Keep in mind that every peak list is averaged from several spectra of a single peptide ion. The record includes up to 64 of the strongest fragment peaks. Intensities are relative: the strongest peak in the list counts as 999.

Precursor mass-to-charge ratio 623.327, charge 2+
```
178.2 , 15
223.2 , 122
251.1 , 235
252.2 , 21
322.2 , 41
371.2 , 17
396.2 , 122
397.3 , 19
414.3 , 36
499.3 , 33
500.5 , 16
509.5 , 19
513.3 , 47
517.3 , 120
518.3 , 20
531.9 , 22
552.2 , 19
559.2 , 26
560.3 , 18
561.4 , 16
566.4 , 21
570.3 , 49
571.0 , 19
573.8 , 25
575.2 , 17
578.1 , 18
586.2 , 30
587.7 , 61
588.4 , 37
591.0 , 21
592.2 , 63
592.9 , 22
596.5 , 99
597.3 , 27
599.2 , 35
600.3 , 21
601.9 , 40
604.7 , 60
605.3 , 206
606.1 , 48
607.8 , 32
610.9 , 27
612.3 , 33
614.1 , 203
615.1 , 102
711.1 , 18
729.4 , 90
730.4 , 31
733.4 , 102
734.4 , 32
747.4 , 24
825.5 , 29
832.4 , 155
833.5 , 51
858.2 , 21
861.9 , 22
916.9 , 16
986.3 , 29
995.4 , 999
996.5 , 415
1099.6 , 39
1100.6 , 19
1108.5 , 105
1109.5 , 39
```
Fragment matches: y4 (517.3), y6 +TD (733.4), y7 +V (832.4), y8 +Y (995.4), y9 +I (1108.5), b2 +HI (251.1), b3 +Y (414.3), b4 +V (513.3), b6 +TD (729.4), b7 +E (858.2), b8 +Q (986.3), b9 +L (1099.6), y4-H2O (499.3), b3-H2O (396.2), b5-H2O (596.5), a2 (223.2), b3-H2O isotope (397.3), y4 isotope (518.3), b6 isotope (730.4), y6 isotope (734.4), y7 isotope (833.5), y8 isotope (996.5), b9 isotope (1100.6), y9 isotope (1109.5)
Top hit: HIYVTDEQLK (very high)
Protein: Chromatin structure-remodeling complex subunit sfh1 (sfh1, Q9USM3)
Organism: Schizosaccharomyces pombe
Residues whose order the peaks leave open: T5-D6

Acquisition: Sample organism: Schizosaccharomyces pombe. Precursors were fragmented using CID. MS2 resolution: low (0.5 m/z tolerance).